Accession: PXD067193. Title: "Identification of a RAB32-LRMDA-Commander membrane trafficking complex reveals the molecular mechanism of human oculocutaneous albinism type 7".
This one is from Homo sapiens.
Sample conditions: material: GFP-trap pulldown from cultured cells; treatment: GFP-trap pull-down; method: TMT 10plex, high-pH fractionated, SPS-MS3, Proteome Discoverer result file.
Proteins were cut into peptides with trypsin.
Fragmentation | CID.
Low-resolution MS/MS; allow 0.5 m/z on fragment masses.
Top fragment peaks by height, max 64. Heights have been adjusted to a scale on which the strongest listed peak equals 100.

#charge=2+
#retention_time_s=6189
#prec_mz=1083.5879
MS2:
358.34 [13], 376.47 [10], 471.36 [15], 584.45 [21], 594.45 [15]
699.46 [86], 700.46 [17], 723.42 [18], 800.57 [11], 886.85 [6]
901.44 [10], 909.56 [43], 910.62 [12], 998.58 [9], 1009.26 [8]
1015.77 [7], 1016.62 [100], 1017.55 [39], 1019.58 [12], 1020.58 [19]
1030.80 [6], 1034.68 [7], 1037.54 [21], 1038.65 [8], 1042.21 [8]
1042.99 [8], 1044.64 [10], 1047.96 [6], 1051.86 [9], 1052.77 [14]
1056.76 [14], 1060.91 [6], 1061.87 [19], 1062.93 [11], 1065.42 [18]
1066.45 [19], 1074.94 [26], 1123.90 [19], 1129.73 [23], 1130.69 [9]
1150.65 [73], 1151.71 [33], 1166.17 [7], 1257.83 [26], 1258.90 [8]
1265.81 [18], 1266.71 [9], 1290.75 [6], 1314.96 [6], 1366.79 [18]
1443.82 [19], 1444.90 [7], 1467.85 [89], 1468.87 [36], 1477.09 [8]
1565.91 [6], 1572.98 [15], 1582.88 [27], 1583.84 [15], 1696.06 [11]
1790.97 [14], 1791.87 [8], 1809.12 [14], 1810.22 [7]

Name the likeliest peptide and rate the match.
[TMT6plex]-QLLDTTDIQGEEFAK[TMT6plex]
Match confidence: near certain
Could also be: n/a

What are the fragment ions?
376.47 -> y1, 594.45 -> y3, 723.42 -> y4, 909.56 -> y6, 1037.54 -> y7, 1150.65 -> y8, 1265.81 -> y9, 1366.79 -> y10, 1467.85 -> y11, 1582.88 -> y12, 1696.06 -> y13, 1809.12 -> y14, 358.34 -> b1, 471.36 -> b2, 584.45 -> b3, 699.46 -> b4, 800.57 -> b5, 901.44 -> b6, 1016.62 -> b7, 1129.73 -> b8, 1257.83 -> b9, 1314.96 -> b10, 1443.82 -> b11, 1572.98 -> b12, 1790.97 -> b14, 1019.58 -> y7-H2O, 1020.58 -> y7-NH3, 1565.91 -> y12-NH3, 998.58 -> b7-H2O, 1074.94 -> prec-H2O++, 700.46 -> b4 M+1, 910.62 -> y6 M+1, 1017.55 -> b7 M+1, 1038.65 -> y7 M+1, 1130.69 -> b8 M+1, 1151.71 -> y8 M+1, 1258.90 -> b9 M+1, 1266.71 -> y9 M+1, 1444.90 -> b11 M+1, 1468.87 -> y11 M+1, 1583.84 -> y12 M+1, 1791.87 -> b14 M+1, 1810.22 -> y14 M+1

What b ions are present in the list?
b1, b2, b3, b4, b5, b6, b7, b8, b9, b10, b11, b12 and b14.

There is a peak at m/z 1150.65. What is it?
m/z 1150.65 corresponds to y8, i.e. the last 8 residues (IQGEEFAK), charge 1+.